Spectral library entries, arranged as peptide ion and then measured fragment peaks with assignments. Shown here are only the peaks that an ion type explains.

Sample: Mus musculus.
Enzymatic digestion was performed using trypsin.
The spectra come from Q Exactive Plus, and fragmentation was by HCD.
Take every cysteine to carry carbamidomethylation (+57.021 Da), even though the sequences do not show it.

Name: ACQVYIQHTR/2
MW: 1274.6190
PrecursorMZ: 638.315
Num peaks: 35
101.071 47 immonium Q
110.071 5 immonium H
133.043 4 immonium C(cam)
136.076 9 immonium Y
158.092 2 y1-NH3
175.119 13 y1
200.139 12 QV-CO internal
204.080 16 a2
228.134 7 QV internal
232.075 44 b2
239.113 4 HT internal
276.166 13 y2
289.096 15 CQ internal
360.132 33 b3
388.164 7 CQV internal
396.196 4 y3-NH3
413.225 20 y3
431.205 4 a4
459.202 11 b4
513.775 5 y8-H2O(2+)
514.272 7 y8-NH3(2+)
523.277 4 y4-H2O
524.261 5 y4-NH3
541.283 32 y4
605.241 2 b5-NH3
622.264 3 b5
654.367 38 y5
799.419 2 y6-H2O
800.402 6 y6-NH3
817.429 100 y6
899.467 3 y7-NH3
916.497 51 y7
1026.551 3 y8-H2O
1027.531 12 y8-NH3
1044.556 43 y8
Est. probability: 99%